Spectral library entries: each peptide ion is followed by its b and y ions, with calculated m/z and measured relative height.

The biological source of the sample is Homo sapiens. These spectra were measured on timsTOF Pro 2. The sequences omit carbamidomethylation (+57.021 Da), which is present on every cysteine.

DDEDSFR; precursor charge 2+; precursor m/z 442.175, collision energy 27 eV
mz 231.06 intensity 7 b2
mz 322.19 intensity 100 y2
mz 409.22 intensity 67 y3
mz 475.13 intensity 24 b4
mz 524.25 intensity 54 y4
mz 653.29 intensity 53 y5
mz 768.32 intensity 7 y6

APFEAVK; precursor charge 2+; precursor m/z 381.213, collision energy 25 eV
mz 246.18 intensity 87 y2
mz 317.22 intensity 100 y3
mz 445.21 intensity 42 b4
mz 446.26 intensity 98 y4
mz 516.25 intensity 20 b5
mz 593.33 intensity 38 y5
mz 690.38 intensity 18 y6

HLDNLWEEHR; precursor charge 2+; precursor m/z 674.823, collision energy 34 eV
mz 251.15 intensity 36 b2
mz 312.18 intensity 75 y2
mz 441.22 intensity 49 y3
mz 480.22 intensity 15 b4
mz 570.26 intensity 15 y4
mz 593.30 intensity 100 b5
mz 756.34 intensity 14 y5
mz 983.47 intensity 31 y7
mz 1098.50 intensity 29 y8